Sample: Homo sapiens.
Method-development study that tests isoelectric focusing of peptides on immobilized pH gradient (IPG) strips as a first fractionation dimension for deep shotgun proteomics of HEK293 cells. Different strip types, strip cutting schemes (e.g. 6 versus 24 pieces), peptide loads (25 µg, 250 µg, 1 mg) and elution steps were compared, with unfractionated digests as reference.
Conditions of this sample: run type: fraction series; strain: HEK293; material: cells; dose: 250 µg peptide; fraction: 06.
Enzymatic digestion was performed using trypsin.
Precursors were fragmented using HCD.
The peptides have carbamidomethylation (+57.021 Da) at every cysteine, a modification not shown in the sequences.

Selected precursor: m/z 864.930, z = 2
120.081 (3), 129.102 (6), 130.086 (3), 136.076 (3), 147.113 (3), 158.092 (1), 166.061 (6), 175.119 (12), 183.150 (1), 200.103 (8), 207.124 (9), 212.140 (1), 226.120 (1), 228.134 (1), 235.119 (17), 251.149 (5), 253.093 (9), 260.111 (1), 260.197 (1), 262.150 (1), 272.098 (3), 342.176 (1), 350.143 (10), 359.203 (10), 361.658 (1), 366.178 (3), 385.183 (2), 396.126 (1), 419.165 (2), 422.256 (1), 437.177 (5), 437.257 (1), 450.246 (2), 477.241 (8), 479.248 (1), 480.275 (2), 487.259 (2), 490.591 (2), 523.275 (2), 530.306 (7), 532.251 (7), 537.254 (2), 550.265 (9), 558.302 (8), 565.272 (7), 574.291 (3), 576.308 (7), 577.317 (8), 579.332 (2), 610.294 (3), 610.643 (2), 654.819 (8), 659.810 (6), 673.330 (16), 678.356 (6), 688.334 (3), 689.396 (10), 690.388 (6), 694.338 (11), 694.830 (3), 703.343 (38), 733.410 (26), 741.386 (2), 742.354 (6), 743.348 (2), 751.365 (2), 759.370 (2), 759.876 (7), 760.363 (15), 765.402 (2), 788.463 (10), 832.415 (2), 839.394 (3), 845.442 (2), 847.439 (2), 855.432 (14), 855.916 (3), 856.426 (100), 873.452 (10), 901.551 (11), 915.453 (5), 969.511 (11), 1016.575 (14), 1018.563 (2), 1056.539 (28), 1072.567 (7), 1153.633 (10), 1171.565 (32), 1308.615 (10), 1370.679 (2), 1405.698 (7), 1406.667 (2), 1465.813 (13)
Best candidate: [Gln->pyro-Glu]-QVLPHDSLPANSQPSR
Chance of being right: 99%
Runners-up: nothing close
Theoretical neutral mass: 1727.8591 Da; Backbone bonds with an ion: 14 of 15; Neutral mass: 1727.845 Da; Residues the ladder does not order: Q1-V2
Peaks accounted for: y1-NH3 = 158.09; y1 = 175.12; int. PH-CO = 207.12; int. QP = 226.12; int. PH = 235.12; int. HD = 253.09; y2 = 262.15; y3-NH3 = 342.18; int. PHD = 350.14; y3 = 359.20; int. PHDS = 437.18; b9-NH3++ = 477.24; y4 = 487.26; a5 = 530.31; int. PHDSL = 550.27; b5 = 558.30; y5 = 574.29; y12++ = 654.82; b6 = 673.33; y6 = 688.33; y13-H2O++ = 694.34; y13-NH3++ = 694.83; y13++ = 703.34; b7-H2O = 742.35; b7-NH3 = 743.35; y14-NH3++ = 751.37; y7 = 759.37; y14++ = 759.88; b7 = 760.36; y8-NH3 = 839.39; b8-H2O = 855.43; precursor-H2O++ = 855.92; y8 = 856.43; b8 = 873.45; y9 = 969.51; y10 = 1056.54; y11 = 1171.57; y12 = 1308.62; b13 = 1370.68; y13 = 1405.70